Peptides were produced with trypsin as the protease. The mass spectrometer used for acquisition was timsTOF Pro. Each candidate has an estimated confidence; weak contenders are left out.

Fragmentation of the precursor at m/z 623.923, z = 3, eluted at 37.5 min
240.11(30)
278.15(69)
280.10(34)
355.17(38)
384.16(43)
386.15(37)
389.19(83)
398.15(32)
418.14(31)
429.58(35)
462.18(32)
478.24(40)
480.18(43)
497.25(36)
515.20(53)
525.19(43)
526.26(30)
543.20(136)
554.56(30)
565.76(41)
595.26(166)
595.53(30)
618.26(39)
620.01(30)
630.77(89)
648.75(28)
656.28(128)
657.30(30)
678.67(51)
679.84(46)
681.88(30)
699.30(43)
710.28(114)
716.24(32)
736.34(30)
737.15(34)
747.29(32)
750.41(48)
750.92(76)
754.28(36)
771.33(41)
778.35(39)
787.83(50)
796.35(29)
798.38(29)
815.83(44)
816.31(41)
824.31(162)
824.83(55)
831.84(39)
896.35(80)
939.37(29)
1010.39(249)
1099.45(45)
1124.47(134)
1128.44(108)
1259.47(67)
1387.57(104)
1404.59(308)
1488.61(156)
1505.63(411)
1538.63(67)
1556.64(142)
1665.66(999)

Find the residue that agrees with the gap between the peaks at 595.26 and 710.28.
The separation is 115.02, consistent with aspartate (D) at residue mass 115.03.

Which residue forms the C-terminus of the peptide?
That is lysine (K).

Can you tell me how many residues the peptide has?
17 residues.

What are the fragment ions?
1665.66: y15
1505.63: y14
1404.59: y13
1010.39: y9
595.26: y5
1488.61: y14-NH3
710.28: y6
1387.57: y13-NH3
630.77: y11^2+
389.19: y3-H2O
896.35: y8
278.15: y2
824.83: y15-NH3^2+
747.29: b7

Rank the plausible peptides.
GFC[+57.0215]TGSHINADDGMEMK, 99%

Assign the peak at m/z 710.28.
m/z 710.28 is identified as y6, representing the last 6 residues (DGMEMK), charge 1+.

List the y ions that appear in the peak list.
y2, y5, y6, y8, y9, y11, y13, y14 and y15.

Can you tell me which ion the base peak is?
Ion y15 is the peak at m/z 1665.66: the last 15 residues (CTGSHINADDGMEMK), charge 1+.

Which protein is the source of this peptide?
Fetuin-B-like (si:ch211-284e20.8, A0A8C2F4E5, Cyprinus carpio), residues 228 to 244 (other genes whose proteins hold it: 1).